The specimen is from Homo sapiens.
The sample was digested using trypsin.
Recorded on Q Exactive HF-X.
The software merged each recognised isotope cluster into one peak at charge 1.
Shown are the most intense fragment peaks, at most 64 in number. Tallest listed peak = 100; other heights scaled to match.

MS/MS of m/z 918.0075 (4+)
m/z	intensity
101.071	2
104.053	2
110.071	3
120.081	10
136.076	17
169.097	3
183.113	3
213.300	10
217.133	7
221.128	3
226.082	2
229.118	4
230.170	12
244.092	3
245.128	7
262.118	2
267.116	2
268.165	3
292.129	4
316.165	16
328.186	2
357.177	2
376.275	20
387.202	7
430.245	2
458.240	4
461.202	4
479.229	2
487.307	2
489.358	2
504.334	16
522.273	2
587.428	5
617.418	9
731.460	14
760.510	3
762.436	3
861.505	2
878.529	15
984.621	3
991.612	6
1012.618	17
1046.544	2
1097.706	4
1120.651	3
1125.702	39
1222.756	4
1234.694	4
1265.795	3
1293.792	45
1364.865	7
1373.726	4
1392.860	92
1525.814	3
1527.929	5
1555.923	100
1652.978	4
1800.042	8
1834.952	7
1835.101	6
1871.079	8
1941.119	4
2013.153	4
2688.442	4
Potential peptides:
1. [TMT6plex]-K[TMT6plex]PEAQLPAVYPFAAAMYQNELFNLQK[TMT6plex] (0.99)
Modified residues: a TMT 6/10/11-plex tag on the N-terminus, a TMT 6/10/11-plex tag on K1 and a TMT 6/10/11-plex tag on K26
Chemical formula: C163[13C]12H269N36[15N]3O44S
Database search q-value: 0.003
Source protein: Ras GTPase-activating-like protein IQGAP2 (IQGAP2, Q13576)
Precursor neutral mass: 3668.001 Da
Explained peaks: 101.071 [Q immonium] | 104.053 [M immonium] | 120.081 [F immonium] | 136.076 [Y immonium] | 169.097 [internal PA] | 217.133 [internal PF-CO] | 226.082 [internal NE-H2O] | 230.170 [intact tag] | 244.092 [internal NE] | 245.128 [internal PF] | 262.118 [internal FN] | 268.165 [internal PAV] | 292.129 [internal YQ] | 316.165 [internal PFA] | 357.177 [internal NEL] | 376.275 [y1] | 387.202 [internal PFAA] | 458.240 [internal PFAAA] | 479.229 [internal YPFA] | 487.307 [y2-NH3] | 504.334 [y2] | 587.428 [b1] | 617.418 [y3] | 731.460 [y4] | 861.505 [y5-NH3] | 878.529 [y5] | 984.621 [a5] | 991.612 [y6] | 1012.618 [b5] | 1097.706 [a6] | 1120.651 [y7] | 1125.702 [b6] | 1222.756 [b7] | 1234.694 [y8] | 1265.795 [a8] | 1293.792 [b8] | 1364.865 [a9] | 1392.860 [b9] | 1525.814 [y10] | 1527.929 [a10] | 1555.923 [b10] | 1652.978 [b11] | 1800.042 [b12] | 1871.079 [b13] | 2013.153 [b15]